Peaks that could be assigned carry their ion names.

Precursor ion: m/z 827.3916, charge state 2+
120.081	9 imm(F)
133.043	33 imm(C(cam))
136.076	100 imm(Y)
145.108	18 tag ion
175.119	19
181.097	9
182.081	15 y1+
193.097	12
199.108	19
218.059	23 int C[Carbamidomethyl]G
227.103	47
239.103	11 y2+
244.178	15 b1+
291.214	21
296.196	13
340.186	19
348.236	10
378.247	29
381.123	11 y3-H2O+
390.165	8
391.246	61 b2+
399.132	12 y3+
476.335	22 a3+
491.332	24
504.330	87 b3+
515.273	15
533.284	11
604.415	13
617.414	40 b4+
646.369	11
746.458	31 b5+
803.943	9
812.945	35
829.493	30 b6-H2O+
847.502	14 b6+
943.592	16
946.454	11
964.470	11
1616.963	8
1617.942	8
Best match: [iTRAQ4plex]-VFIIETMGGYC[Carbamidomethyl]GY
How sure: very strong
Precursor mass error: -0.8 ppm; Observed mass: 1652.769 Da

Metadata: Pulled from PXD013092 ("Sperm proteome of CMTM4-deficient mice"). The sample was obtained from Mus musculus. Proteins were proteolysed with trypsin. Instrument = Q Exactive.